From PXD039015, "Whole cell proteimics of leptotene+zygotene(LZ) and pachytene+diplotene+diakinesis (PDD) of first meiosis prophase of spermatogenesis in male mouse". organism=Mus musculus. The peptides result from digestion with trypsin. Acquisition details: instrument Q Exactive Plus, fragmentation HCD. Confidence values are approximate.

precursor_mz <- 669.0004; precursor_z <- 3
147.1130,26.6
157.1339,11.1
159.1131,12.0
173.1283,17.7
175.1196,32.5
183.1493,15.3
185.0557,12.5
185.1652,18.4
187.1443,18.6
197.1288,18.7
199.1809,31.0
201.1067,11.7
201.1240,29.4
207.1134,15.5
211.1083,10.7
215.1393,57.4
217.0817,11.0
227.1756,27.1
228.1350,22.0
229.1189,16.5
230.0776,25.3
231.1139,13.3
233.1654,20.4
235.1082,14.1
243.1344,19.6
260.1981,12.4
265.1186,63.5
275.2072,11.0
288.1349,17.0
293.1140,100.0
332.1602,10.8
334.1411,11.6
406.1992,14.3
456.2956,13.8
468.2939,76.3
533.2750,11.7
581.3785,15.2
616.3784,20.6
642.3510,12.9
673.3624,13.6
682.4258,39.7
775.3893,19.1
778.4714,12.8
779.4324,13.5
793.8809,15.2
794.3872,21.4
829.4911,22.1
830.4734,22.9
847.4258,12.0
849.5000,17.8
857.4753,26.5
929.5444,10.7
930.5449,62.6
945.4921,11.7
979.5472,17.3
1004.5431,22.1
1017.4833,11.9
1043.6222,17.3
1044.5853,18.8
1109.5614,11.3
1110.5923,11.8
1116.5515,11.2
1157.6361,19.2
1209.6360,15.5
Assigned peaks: 147.1130 (y1 +K), 275.2072 (y2 +K), 779.4324 (y7), 979.5472 (y9 +SL), 1209.6360 (y11 +TE), 793.8809 (y14(2+) +DDF), 288.1349 (b3-H2O), 794.3872 (y14(2+) iso1)
Candidates: {"ASFLDDFTESLTSSTQKK": "90%"}
Molecular formula: C87H137N21O33
Monoisotopic mass: 2003.9688 Da
Backbone bonds with an ion: 6 of 17
Precursor neutral mass: 2003.979 Da
Order not shown by the fragments: A1-L4, D5-F7, T8-E9, S10-L11, T12-Q16